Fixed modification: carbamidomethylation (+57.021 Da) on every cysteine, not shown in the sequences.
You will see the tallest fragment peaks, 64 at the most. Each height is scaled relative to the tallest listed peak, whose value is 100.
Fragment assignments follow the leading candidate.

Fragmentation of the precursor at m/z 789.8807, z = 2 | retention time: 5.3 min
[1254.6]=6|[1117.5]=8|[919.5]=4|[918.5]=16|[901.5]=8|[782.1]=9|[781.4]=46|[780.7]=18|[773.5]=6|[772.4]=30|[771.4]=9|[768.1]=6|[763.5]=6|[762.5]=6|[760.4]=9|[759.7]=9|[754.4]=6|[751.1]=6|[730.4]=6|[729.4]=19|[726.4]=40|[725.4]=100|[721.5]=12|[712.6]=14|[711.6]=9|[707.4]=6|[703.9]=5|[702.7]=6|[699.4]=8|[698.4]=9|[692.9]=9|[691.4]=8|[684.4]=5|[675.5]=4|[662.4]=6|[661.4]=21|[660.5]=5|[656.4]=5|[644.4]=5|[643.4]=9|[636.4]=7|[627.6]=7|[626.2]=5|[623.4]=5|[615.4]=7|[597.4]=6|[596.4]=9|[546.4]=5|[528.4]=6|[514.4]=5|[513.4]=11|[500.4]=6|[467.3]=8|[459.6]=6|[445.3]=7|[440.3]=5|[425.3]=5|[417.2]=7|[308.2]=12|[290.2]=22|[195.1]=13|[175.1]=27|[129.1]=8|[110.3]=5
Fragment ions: y(1) +R (175.1); y(3) +YE (467.3); y(4) +R (623.4); y(5) +H (760.4); y(7) +AS (918.5); y(10)²⁺ +HTD (636.4); y(11)²⁺ +L (692.9); y(12)²⁺ +G (721.5); b(2) +HG (195.1); b(3) +L (308.2); b(4) +H (445.3); b(5) +T (546.4); b(6) +D (661.4); y(7)-NH3 (901.5); y(9)-NH3 (1117.5); y(10)-NH3 (1254.6); y(12)-H2O²⁺ (712.6); b(3)-H2O (290.2); b(5)-H2O (528.4); b(6)-H2O (643.4); a(4) (417.2); parent-H2O²⁺ (780.7); b(6) isotope (662.4); y(7) isotope (919.5)
ID: HGLHTDASHRYER (secure)
PTMs: none | Theoretical neutral mass: 1577.7447 Da | Bond coverage: 10 of 12 | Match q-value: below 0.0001 | From protein: Phenylalanine--tRNA ligase beta subunit (pheT, Q8XE32) | Residues: 350-362 | Residues the ladder does not order: A7-S8, Y11-E12

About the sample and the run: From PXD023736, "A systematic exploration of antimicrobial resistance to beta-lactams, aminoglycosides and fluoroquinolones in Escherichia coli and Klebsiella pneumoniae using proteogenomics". This sample is of Escherichia coli origin. Proteolysis: trypsin. Instrument: Orbitrap Fusion Lumos; fragmentation: HCD. Fragment tolerance: 0.5 m/z.